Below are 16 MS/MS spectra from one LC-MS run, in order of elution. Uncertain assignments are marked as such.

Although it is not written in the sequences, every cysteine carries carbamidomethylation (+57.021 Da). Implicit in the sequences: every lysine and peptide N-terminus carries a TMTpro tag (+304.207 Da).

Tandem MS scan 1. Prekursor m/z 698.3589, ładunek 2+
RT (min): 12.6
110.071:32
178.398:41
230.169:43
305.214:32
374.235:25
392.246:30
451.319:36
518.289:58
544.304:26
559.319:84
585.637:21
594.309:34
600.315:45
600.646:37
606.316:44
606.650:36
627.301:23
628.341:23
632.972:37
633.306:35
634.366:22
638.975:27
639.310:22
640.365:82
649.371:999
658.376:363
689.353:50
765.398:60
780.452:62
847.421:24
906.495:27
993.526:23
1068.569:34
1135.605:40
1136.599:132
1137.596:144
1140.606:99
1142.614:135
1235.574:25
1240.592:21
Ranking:
- SGS[+79.9663]GGGSAK (prob. 85%)
- S[+79.9663]GSGGGSAK (prob. 5%)
Precursor neutral mass: 1394.703 Da
What each peak is (top candidate): 451.319 y1; 780.452 y6; 392.246 b1; 906.495 y8-H3PO4; 518.289 b3-H3PO4; 847.421 b8-H3PO4; 649.371 parent-H3PO4++; 689.353 parent-H2O++; 305.214 intact tag

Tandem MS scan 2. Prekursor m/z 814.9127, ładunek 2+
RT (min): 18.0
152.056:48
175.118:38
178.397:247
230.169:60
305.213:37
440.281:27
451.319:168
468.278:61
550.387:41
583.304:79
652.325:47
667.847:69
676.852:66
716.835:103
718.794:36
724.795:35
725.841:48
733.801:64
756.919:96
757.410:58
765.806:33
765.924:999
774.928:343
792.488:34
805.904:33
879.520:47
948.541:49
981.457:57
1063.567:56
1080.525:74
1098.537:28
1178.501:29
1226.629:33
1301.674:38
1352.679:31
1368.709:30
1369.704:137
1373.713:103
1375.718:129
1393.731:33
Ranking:
- YDS[+79.9663]SNQVK (prob. 98%)
Precursor neutral mass: 1627.811 Da
What each peak is: 451.319 y1; 550.387 y2; 792.488 y4; 879.520 y5; 468.278 b1; 583.304 b2; 1178.501 b7; 948.541 y6-H3PO4; 1063.567 y7-H3PO4; 652.325 b3-H3PO4; 981.457 b6-H3PO4; 1080.525 b7-H3PO4; 440.281 a1; 765.924 parent-H3PO4++; 805.904 parent-H2O++; 305.213 intact tag

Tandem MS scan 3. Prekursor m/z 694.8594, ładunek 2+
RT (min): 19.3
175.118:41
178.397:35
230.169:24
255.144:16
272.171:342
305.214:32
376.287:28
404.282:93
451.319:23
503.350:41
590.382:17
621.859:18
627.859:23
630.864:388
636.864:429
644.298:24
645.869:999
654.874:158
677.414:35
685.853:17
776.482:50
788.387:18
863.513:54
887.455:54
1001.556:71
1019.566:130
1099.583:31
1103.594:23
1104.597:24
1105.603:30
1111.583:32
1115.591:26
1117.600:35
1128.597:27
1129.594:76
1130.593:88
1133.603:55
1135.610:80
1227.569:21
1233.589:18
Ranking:
- VVSSVSSS[+79.9663]PR (prob. 90%)
- VVSSVSS[+79.9663]SPR (prob. 5%)
Precursor neutral mass: 1387.704 Da
What each peak is (top candidate): 175.118 y1; 272.171 y2; 404.282 b1; 503.350 b2; 590.382 b3; 677.414 b4; 776.482 b5; 863.513 b6; 255.144 y2-NH3; 788.387 y8-H3PO4; 887.455 y9-H3PO4; 1019.566 b8-H3PO4; 376.287 a1; 645.869 parent-H3PO4++; 685.853 parent-H2O++; 305.214 intact tag

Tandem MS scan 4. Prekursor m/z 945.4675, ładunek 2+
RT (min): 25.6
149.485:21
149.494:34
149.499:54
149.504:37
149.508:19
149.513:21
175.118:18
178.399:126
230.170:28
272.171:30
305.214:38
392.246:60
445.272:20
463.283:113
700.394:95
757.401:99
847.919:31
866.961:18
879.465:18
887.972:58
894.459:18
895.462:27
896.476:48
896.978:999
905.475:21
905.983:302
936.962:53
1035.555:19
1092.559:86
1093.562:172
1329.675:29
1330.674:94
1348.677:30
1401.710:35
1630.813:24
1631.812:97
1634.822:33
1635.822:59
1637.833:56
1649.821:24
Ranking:
- SAPAS[+79.9663]PTHPGLMSPR (prob. 99%)
Precursor neutral mass: 1888.920 Da
What each peak is: 175.118 y1; 272.171 y2; 757.401 y7; 894.459 y8; 1092.559 y10; 392.246 b1; 463.283 b2; 1329.675 y13-H3PO4; 445.272 b2-H2O; 700.394 b5-H3PO4; 1035.555 b8-H3PO4; 896.476 parent-H3PO4++; 305.214 intact tag

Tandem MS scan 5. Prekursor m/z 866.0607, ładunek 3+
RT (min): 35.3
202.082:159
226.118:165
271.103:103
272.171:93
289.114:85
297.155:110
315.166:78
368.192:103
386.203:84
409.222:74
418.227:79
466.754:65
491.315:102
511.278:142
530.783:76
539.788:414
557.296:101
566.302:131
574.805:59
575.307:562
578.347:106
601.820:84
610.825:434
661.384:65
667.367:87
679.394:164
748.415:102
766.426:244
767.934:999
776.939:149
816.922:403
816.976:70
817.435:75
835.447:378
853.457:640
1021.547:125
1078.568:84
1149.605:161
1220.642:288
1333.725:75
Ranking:
- SVSTSSPAGAAIASTSGASNNSSS[+79.9663]N (prob. 75%)
- SVSTSSPAGAAIASTSGASNNSS[+79.9663]SN (prob. 10%)
- something else (prob. 15%)
Precursor neutral mass: 2595.160 Da
What each peak is (top candidate): 491.315 b2; 578.347 b3; 679.394 b4; 766.426 b5; 853.457 b6; 1021.547 b8; 1078.568 b9; 1149.605 b10; 1220.642 b11; 1333.725 b12; 202.082 y2-H3PO4; 289.114 y3-H3PO4; 661.384 b4-H2O; 748.415 b5-H2O; 835.447 b6-H2O; 226.118 int. PAG; 297.155 int. PAGA; 368.192 int. PAGAA

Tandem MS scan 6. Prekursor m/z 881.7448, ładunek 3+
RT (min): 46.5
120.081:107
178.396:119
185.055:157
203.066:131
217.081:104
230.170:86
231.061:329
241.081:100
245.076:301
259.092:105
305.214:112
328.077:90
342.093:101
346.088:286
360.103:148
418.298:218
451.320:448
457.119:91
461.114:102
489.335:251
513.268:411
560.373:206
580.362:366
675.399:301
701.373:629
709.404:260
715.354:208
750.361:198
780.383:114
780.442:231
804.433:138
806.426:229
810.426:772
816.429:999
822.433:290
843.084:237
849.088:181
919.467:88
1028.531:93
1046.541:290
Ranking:
- ELAGNTSS[+79.9663]PPLS[+79.9663]PGRPSPMQR (prob. 40%)
- ELAGNT[+79.9663]SSPPLS[+79.9663]PGRPSPMQR (prob. 10%)
- ELAGNTS[+79.9663]SPPLS[+79.9663]PGRPSPMQR (prob. 5%)
- something else (prob. 45%)
Precursor neutral mass: 2642.213 Da
What each peak is (top candidate): 715.354 y6; 513.268 y9++; 750.361 y13++; 675.399 b4; 701.373 y13-H3PO4++; 1046.541 b8-H3PO4; 849.088 parent-H3PO4+++; 305.214 intact tag

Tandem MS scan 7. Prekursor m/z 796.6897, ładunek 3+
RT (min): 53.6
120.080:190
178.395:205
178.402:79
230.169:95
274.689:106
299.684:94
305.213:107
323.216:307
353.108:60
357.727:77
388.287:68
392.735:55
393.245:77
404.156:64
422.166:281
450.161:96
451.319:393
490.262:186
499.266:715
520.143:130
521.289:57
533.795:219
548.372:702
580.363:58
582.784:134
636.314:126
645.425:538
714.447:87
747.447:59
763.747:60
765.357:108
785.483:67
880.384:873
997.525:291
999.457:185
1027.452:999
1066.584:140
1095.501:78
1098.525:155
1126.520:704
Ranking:
- TDDEDFVPS[+79.9663]DAS[+79.9663]PPK (prob. 99%)
Precursor neutral mass: 2387.047 Da
What each peak is: 451.319 y1; 548.372 y2; 274.689 y2++; 645.425 y3; 323.216 y3++; 521.289 b2; 636.314 b3; 765.357 b4; 880.384 b5; 1027.452 b6; 1126.520 b7; 714.447 y4-H3PO4; 357.727 y4-H3PO4++; 785.483 y5-H3PO4; 393.245 y5-H3PO4++; 582.784 y8-H3PO4++; 999.457 a6; 1098.525 a7; 120.080 immonium F; 305.213 intact tag

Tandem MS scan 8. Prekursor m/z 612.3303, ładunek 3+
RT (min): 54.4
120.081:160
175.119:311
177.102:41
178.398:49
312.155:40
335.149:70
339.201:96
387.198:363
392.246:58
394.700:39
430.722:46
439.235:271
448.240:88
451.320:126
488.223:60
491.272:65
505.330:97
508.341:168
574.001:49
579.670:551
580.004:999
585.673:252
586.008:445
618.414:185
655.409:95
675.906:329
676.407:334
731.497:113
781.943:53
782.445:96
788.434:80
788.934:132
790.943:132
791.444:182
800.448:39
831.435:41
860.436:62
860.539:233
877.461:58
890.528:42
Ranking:
- SLLLEPPRGT[+79.9663]PDR (prob. 99%)
Precursor neutral mass: 1833.969 Da
What each peak is: 175.119 y1; 387.198 y3; 488.223 y8++; 392.246 b1; 505.330 b2; 618.414 b3; 731.497 b4; 860.539 b5; 877.461 y8-H3PO4; 439.235 y8-H3PO4++; 675.906 b10-H3PO4++; 781.943 b12-H3PO4++; 579.670 parent-H3PO4+++; 580.004 parent-H3PO4+++ M+1; 676.407 b10-H3PO4++ M+1; 782.445 b12-H3PO4++ M+1

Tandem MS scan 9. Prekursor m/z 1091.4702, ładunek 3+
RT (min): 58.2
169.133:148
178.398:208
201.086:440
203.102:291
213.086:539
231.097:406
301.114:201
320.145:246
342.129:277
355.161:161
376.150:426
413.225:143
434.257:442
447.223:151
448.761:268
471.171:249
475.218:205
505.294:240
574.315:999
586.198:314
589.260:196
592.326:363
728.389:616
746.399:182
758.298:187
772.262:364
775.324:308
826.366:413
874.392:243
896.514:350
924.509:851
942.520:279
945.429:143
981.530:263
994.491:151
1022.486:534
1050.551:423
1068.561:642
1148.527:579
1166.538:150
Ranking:
- EAS[+79.9663]PGPVGSPDEEDGEPDYVNGEVAATEA (prob. 90%)
Precursor neutral mass: 3271.389 Da
What each peak is: 320.145 y3; 434.257 b1; 505.294 b2; 826.366 b5; 1022.486 b7; 1166.538 b9; 201.086 y2-H2O; 574.315 b3-H3PO4; 728.389 b5-H3PO4; 924.509 b7-H3PO4; 981.530 b8-H3PO4; 1068.561 b9-H3PO4; 1148.527 b9-H2O; 994.491 a7; 203.102 int. TE-CO; 213.086 int. PD; 231.097 int. TE; 301.114 int. NGE; 342.129 int. PDE; 376.150 int. PDY; 471.171 int. PDEE; 475.218 int. PDYV; 586.198 int. PDEED; 589.260 int. PDYVN

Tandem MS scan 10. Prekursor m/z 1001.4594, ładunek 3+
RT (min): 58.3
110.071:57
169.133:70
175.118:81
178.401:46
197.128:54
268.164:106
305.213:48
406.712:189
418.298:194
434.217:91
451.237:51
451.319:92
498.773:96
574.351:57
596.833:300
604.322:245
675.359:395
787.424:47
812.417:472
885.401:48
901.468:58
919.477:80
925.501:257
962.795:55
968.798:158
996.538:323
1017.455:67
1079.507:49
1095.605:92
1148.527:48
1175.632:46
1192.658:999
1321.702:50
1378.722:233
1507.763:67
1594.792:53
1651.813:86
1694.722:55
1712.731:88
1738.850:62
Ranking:
- LSS[+79.9663]SGSNCSSGSEGEPVALHAGICVR (prob. 45%)
- LS[+79.9663]SSGSNCSSGSEGEPVALHAGICVR (prob. 25%)
- LSSS[+79.9663]GSNCSSGSEGEPVALHAGICVR (prob. 25%)
Precursor neutral mass: 3001.356 Da
What each peak is (top candidate): 175.118 y1; 434.217 y3; 604.322 y5; 675.359 y6; 812.417 y7; 406.712 y7++; 925.501 y8; 996.538 y9; 498.773 y9++; 1095.605 y10; 1192.658 y11; 596.833 y11++; 1321.702 y12; 1378.722 y13; 1507.763 y14; 1594.792 y15; 1651.813 y16; 1738.850 y17; 418.298 b1; 1017.455 b7; 1175.632 y11-NH3; 574.351 b3-H3PO4; 885.401 b6-H2O; 919.477 b7-H3PO4; 1079.507 b8-H3PO4; 1712.731 b15-H3PO4; 968.798 parent-H3PO4+++; 169.133 int. PV-CO; 197.128 int. PV; 268.164 int. PVA; 110.071 immonium H; 305.213 intact tag

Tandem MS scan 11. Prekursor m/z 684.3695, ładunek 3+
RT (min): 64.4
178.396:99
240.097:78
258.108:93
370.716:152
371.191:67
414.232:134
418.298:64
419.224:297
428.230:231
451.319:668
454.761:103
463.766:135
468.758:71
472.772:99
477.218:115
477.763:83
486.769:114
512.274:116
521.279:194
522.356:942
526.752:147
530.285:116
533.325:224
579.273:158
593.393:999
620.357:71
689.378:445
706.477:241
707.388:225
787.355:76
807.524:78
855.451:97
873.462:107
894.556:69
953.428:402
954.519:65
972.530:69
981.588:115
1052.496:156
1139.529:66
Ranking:
- LDSS[+79.9663]PSVSSTLAAK (prob. 90%)
- LDSSPS[+79.9663]VSSTLAAK (prob. 5%)
Precursor neutral mass: 2050.087 Da
What each peak is (top candidate): 451.319 y1; 522.356 y2; 593.393 y3; 706.477 y4; 807.524 y5; 894.556 y6; 981.588 y7; 418.298 b1; 533.325 b2; 620.357 b3; 787.355 b4; 689.378 b4-H3PO4; 873.462 b6-H3PO4; 953.428 b6-H2O; 972.530 b7-H3PO4; 1052.496 b7-H2O; 1139.529 b8-H2O; 371.191 int. PSVS

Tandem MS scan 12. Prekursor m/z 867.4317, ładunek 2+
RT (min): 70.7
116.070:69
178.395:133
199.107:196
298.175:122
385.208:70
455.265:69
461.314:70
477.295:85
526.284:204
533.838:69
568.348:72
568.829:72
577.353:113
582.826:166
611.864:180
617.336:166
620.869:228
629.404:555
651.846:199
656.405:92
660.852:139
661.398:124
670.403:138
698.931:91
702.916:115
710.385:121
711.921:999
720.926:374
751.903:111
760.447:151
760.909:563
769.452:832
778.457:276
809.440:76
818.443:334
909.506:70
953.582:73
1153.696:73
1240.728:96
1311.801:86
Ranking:
- RVS[+79.9663]PLNLSSVT[+79.9663]P (prob. 98%)
Precursor neutral mass: 1732.849 Da
What each peak is: 116.070 y1; 461.314 b1; 526.284 b6++; 582.826 b7++; 199.107 y2-H3PO4; 298.175 y3-H3PO4; 385.208 y4-H3PO4; 909.506 y9-H3PO4; 629.404 b3-H3PO4; 953.582 b6-H3PO4; 477.295 b6-H3PO4++; 533.838 b7-H3PO4++; 1153.696 b8-H3PO4; 577.353 b8-H3PO4++; 617.336 b8-H2O++; 1240.728 b9-H3PO4; 620.869 b9-H3PO4++; 660.852 b9-H2O++; 670.403 b10-H3PO4++; 710.385 b10-H2O++; 760.909 b11-H3PO4++; 818.443 parent-H3PO4++

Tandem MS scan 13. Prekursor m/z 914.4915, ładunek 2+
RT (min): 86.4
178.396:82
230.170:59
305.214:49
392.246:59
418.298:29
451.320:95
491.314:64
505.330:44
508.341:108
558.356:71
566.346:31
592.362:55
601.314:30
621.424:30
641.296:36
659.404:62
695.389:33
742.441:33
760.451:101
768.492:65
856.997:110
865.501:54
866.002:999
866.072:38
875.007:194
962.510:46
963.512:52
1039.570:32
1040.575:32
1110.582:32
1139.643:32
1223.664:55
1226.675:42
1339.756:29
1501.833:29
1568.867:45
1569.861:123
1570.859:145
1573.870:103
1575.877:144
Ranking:
- SLSVS[+79.9663]SDFLGK (prob. 80%)
- SLSVSS[+79.9663]DFLGK (prob. 20%)
Precursor neutral mass: 1826.968 Da
What each peak is (top candidate): 451.320 y1; 508.341 y2; 621.424 y3; 768.492 y4; 392.246 b1; 505.330 b2; 592.362 b3; 491.314 y2-NH3; 1039.570 y7-H3PO4; 760.451 b5-H3PO4; 962.510 b7-H3PO4; 865.501 parent-H3PO4++; 305.214 intact tag; 963.512 b7-H3PO4 M+1; 1040.575 y7-H3PO4 M+1

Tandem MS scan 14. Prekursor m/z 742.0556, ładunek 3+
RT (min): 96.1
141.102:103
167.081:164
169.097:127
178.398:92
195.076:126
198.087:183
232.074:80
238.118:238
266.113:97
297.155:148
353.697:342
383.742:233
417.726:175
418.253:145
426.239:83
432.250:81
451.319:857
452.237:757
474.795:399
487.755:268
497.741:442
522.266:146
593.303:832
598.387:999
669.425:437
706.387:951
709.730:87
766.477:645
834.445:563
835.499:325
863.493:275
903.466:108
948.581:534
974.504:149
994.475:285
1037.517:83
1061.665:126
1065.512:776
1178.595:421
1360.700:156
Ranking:
- GCALQCAILS[+79.9663]PAFK (prob. 99%)
Precursor neutral mass: 2223.145 Da
What each peak is: 451.319 y1; 598.387 y2; 669.425 y3; 766.477 y4; 383.742 y4++; 522.266 b2; 593.303 b3; 706.387 b4; 834.445 b5; 994.475 b6; 1065.512 b7; 1178.595 b8; 835.499 y5-H3PO4; 418.253 y5-H3PO4++; 948.581 y6-H3PO4; 474.795 y6-H3PO4++; 1061.665 y7-H3PO4; 1360.700 b10-H3PO4; 1037.517 a7; 141.102 int. PA-CO; 169.097 int. PA; 232.074 int. CA

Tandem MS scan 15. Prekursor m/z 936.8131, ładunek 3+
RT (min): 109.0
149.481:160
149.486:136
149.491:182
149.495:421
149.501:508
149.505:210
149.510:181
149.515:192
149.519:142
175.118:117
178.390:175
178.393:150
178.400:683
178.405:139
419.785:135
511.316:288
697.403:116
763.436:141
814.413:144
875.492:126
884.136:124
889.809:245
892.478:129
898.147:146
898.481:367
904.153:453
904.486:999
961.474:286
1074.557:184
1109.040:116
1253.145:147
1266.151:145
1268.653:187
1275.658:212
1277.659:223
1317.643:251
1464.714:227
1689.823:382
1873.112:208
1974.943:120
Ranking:
- KTS[+79.9663]NPQFNEIFYFEVTR (prob. 95%)
- KT[+79.9663]SNPQFNEIFYFEVTR (prob. 5%)
Precursor neutral mass: 2807.417 Da
What each peak is (top candidate): 175.118 y1; 814.413 y6; 961.474 y7; 1074.557 y8; 1317.643 y10; 1464.714 y11; 1689.823 y13; 419.785 b2++; 511.316 b4-H3PO4++; 697.403 b7-H3PO4++; 875.492 b10-H3PO4++; 904.153 parent-H3PO4+++; 904.486 parent-H3PO4+++ M+1

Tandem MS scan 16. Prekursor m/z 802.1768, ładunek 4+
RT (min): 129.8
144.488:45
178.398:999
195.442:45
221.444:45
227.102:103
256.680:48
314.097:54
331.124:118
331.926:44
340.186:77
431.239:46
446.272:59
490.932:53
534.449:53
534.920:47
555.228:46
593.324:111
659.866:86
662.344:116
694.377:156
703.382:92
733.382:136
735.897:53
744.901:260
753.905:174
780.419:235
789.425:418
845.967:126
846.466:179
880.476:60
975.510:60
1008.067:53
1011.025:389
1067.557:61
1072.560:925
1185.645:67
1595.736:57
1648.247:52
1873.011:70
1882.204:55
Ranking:
- TRSPDVISSASTALSQDIPEIASEALSR (prob. 90%)
Precursor neutral mass: 3204.678 Da
What each peak is: 446.272 y4; 662.344 y6; 733.382 y7; 846.466 y8; 975.510 y9; 1072.560 y10; 1185.645 y11; 593.324 y11++; 431.239 b5++; 659.866 b10++; 703.382 b11++; 753.905 b12++; 789.425 b13++; 845.967 b14++; 1011.025 b17++; 1067.557 b18++; 694.377 b11-H2O++; 744.901 b12-H2O++; 780.419 b13-H2O++; 880.476 b15-H2O++; 227.102 int. PE; 331.124 int. SQD; 340.186 int. IPE

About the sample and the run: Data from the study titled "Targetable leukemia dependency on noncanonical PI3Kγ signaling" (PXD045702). Sample: Homo sapiens. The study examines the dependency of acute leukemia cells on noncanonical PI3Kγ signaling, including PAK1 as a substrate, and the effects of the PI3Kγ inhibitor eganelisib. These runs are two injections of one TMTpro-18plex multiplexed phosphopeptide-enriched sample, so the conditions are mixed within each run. The sample: extract: phosphopeptide enrichment (Fe-NTA). The proteins underwent trypsin digestion. MS/MS on Orbitrap Fusion Lumos, fragmentation by HCD.